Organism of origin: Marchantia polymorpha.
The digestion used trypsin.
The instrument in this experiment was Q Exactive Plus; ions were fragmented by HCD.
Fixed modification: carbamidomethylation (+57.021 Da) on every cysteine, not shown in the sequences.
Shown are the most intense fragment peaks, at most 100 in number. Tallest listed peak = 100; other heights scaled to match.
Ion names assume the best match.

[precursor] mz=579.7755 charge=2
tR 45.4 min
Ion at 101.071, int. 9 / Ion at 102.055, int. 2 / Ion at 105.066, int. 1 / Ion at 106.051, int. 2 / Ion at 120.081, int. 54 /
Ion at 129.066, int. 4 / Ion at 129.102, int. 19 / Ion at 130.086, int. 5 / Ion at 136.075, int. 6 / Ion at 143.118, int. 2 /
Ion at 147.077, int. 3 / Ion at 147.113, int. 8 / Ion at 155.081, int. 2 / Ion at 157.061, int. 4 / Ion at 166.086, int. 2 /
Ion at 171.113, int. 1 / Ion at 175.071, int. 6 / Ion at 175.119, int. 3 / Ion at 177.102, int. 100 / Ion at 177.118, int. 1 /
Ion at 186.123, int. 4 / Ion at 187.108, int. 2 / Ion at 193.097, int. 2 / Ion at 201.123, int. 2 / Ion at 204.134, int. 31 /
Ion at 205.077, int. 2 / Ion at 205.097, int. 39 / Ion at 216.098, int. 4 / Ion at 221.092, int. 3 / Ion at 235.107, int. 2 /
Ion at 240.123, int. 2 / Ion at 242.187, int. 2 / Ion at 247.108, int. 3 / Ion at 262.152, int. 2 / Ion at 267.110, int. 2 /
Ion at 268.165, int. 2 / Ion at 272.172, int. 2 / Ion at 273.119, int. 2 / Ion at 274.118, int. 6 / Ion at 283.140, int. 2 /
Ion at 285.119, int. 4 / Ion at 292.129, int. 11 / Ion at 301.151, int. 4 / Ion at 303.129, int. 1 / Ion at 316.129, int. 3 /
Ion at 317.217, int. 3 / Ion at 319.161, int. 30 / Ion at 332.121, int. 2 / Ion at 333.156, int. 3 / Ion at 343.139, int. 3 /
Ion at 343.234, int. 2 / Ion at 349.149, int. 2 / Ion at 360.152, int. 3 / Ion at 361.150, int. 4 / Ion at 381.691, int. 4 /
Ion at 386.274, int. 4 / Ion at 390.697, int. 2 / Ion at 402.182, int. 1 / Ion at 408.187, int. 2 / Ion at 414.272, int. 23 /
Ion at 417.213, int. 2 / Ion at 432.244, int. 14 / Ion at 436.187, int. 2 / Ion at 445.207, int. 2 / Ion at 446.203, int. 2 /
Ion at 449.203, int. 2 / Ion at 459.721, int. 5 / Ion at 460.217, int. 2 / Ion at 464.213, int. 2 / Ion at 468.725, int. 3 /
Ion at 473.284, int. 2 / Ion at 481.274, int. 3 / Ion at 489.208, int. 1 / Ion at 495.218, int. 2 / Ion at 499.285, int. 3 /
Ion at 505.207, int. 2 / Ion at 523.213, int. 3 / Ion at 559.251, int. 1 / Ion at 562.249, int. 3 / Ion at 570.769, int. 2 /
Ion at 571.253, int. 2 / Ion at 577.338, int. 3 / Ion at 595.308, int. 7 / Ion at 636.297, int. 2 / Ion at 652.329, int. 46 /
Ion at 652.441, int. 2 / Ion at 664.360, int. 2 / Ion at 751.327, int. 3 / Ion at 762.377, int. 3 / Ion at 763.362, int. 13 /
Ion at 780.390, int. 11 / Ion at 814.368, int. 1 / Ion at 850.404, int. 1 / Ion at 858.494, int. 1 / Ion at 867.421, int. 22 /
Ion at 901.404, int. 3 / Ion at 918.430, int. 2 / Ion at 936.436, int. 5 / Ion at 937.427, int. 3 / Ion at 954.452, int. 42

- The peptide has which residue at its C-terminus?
  Lysine, K.

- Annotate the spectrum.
  a2 (177.102) | immonium F (120.081) | y6 (652.329) | y9 (954.452) | b2 (205.097) | y2 (204.134) | y3 (319.161) | y8 (867.421) | y1-18 (129.102) | y4 (432.244) | y7-17 (763.362) | b3 (292.129) | y7 (780.390) | immonium Q (101.071) | y1 (147.113) | y5 (595.308) | b3-18 (274.118) | internal SS (175.071) | immonium Y (136.075) | y1-17 (130.086) | y9-18 (936.436) | y2-18 (186.123) | internal SSQ-18 (285.119) | b4-18 (361.150) | y3-18 (301.151) | y7-18^2 (381.691) | internal SS-18 (157.061) | internal SQ (216.098) | internal SS-28 (147.077) | internal SSQG (360.152) | y9-17 (937.427) | y7-18 (762.377) | y9-18^2 (468.725) | internal GY (221.092) | internal GY-28 (193.097) | y7^2 (390.697) | p-18^2 (570.769) | y2-17 (187.108) | internal GYID (449.203) | internal QGY (349.149) | internal SQG (273.119) | internal FS (235.107) | internal SSQ (303.129) | b5-18 (489.208)

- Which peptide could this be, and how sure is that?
  GFSSQGYIDGK
How sure: 99%